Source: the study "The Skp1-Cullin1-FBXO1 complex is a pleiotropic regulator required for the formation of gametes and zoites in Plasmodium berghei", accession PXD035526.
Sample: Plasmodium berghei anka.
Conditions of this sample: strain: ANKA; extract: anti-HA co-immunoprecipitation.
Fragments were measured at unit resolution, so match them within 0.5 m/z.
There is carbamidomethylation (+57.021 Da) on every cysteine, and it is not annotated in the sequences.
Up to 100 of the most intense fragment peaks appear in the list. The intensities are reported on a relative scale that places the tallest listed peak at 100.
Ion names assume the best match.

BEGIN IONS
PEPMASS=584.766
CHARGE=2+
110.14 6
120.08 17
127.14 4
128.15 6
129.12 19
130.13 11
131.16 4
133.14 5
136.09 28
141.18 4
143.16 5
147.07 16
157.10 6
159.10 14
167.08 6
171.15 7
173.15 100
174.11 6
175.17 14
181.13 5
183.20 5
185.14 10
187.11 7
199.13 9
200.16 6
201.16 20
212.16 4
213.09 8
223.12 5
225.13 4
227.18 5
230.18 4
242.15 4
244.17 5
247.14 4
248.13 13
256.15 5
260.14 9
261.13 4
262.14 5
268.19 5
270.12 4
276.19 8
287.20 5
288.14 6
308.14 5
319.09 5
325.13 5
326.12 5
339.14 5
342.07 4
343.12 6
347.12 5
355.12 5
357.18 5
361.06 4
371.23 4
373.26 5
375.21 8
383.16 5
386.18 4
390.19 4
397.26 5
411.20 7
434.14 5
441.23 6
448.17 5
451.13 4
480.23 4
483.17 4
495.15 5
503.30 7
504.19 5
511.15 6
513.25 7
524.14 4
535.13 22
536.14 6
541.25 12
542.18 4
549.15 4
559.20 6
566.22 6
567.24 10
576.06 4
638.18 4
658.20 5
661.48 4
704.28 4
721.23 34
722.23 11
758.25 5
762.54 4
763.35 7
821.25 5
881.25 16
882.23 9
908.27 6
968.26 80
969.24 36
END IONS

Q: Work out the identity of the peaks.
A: y1 +R 175.17, y2 +T 276.19, y3 +V 375.21, y4 +C 535.13, y5 +W 721.23, y6 +C 881.25, y7 +S 968.26, y8²⁺ +I 541.25, b2 +SI 201.16, b3 +S 288.14, b4 +C 448.17, y3-H2O 357.18, y5-NH3 704.28, b3-H2O 270.12, a2 173.15, a3 260.14, immonium W 159.10, y4+i 536.14, y5+i 722.23, y6+i 882.23, y7+i 969.24

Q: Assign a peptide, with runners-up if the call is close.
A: SISCWCVTR
Match confidence: high

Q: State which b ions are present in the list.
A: b2, b3 and b4.

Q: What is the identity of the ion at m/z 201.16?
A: Peak m/z 201.16 -> b2: the first 2 residues (SI), charge 1+.

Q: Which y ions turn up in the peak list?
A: y1, y2, y3, y4, y5, y6, y7 and y8.